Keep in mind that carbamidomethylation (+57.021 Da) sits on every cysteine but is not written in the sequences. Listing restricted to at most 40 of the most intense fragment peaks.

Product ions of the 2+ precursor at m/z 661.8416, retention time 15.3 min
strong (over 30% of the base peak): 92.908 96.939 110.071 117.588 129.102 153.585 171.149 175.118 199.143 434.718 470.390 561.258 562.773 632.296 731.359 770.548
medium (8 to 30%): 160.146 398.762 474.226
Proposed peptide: VVANAHVASPSDR
Assignment confidence: 99%
Mods: none
Intensity explained: 60%
Bond coverage: 7 of 12
From protein: Anthranilate synthase component 1 (trpE, A0A0K2GCN8)
Location: 173-185
Protein's organism: Nitrospira moscoviensis
Observed mass: 1321.669 Da
Residues whose order the peaks leave open: A3-A5, P10-D12
Marked peaks: y1 at 175.12, y4 at 474.23, y5 at 561.26, y6 at 632.30, y7 at 731.36, y8(2+) at 434.72, y11(2+) at 562.77, b2 at 199.14, a2 at 171.15, H immonium at 110.07

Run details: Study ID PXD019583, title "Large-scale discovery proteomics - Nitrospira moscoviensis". Sample origin: Nitrospira moscoviensis. Conditions of this sample: run type: fraction series; strain: M-1; genome: NZ_CP011801.1; material: cells; medium: NOB mineral salts medium with nitrite; setting: membrane bioreactor, steady state; extract: soluble protein fraction, high pH reversed-phase fractionated; fraction: high pH fraction 3. Proteins were proteolysed with trypsin. Run on Q Exactive.